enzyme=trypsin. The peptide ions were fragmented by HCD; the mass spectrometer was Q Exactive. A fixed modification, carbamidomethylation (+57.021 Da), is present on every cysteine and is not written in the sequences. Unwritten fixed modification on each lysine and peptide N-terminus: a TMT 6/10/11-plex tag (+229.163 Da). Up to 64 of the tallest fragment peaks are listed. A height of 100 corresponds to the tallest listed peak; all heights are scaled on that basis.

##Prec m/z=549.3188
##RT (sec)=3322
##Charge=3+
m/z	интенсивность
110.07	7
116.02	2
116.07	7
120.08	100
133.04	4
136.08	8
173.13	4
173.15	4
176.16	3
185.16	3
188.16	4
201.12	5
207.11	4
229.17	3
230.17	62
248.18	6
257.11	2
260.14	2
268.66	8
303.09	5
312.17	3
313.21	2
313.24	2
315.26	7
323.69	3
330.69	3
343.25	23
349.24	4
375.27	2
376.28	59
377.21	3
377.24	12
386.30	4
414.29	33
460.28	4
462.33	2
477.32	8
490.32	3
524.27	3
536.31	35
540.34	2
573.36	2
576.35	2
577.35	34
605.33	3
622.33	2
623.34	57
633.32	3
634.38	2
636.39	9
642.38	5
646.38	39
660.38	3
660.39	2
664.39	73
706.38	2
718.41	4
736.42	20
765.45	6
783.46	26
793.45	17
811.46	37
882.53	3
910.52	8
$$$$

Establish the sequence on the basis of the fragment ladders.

The 3+ precursor ion, m/z 549.3188, has neutral mass 1644.935 Da.

With water plus a proton (19.018) as the starting point, the y ladder from the C-terminus reads:
y1 376.28: +357.26 = K(+229.16)
y2 536.31: +160.03 = C(+57.02)
y3 623.34: +87.03 = S
y4 736.42: +113.08 = L/I
Final y -> MH+: 909.52 = an open gap

b fragments, read from the N-terminus, starting with one proton (1.007):
b1 343.25: +342.24 = L/I with the terminal +229.16
b2 414.29: +71.04 = A
b3 577.35: +163.06 = Y
b4 664.39: +87.04 = S
b5 811.46: +147.07 = F
b6 910.52: +99.06 = V

Sequence matched: LAYSFVLSCK (theoretical mass 1644.931 Da). Caveat: nothing in these steps tells L from I.

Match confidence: 99%
Annotation: 120.08 [F immonium], 133.04 [C(cam) immonium], 136.08 [Y immonium], 173.13 [int(LS-CO)], 201.12 [int(LS)], 230.17 [cleaved tag], 260.14 [y2-NH3^2], 268.66 [y2^2], 312.17 [y3^2], 315.26 [a1], 343.25 [b1], 376.28 [y1], 386.30 [a2], 414.29 [b2], 536.31 [y2], 577.35 [b3], 605.33 [y3-H2O], 623.34 [y3], 636.39 [a4], 646.38 [b4-H2O], 664.39 [b4], 718.41 [y4-H2O], 736.42 [y4], 783.46 [a5], 793.45 [b5-H2O], 811.46 [b5], 882.53 [a6], 910.52 [b6]